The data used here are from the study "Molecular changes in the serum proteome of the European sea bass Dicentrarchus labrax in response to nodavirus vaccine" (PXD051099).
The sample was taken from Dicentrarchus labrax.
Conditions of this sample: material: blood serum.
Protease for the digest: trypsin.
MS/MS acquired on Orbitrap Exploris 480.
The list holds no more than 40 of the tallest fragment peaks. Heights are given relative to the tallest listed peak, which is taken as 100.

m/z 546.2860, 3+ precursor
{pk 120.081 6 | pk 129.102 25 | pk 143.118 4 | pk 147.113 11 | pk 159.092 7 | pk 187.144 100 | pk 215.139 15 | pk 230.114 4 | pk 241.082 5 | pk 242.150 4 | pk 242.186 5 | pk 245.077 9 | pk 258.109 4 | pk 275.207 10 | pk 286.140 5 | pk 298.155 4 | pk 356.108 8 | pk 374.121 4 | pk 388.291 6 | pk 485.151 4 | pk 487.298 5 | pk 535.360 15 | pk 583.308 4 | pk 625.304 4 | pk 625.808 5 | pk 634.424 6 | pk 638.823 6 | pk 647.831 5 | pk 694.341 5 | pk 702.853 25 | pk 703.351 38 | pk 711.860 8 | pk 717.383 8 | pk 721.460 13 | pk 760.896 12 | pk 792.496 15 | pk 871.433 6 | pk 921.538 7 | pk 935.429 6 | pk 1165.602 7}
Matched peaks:
* 147.113 = y1 +K
* 275.207 = y2 +K
* 388.291 = y3 +L
* 535.360 = y4 +F
* 634.424 = y5 +V
* 721.460 = y6 +S
* 792.496 = y7 +A
* 921.538 = y8 +E
* 1165.602 = y10 +DE
* 583.308 = y10^2
* 647.831 = y11^2 +E
* 711.860 = y12^2 +Q
* 215.139 = b2 +TL
* 129.102 = y1-18
* 638.823 = y11-18^2
* 702.853 = y12-18^2
* 703.351 = y12-17^2
* 187.144 = a2
* 230.114 = QE-28 internal
* 242.150 = LQ internal
* 242.186 = LK internal
* 245.077 = ED internal
* 258.109 = QE internal
* 356.108 = EDE-18 internal
* 374.121 = EDE internal
* 120.081 = Imm-F
Shortlist: {"TLQEDEEASVFLKK": "almost certain"}
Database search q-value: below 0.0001 | Species: Dicentrarchus labrax | Neutral mass: 1635.836 Da | Order not fixed by the main ion series: T1-L2, D5-E6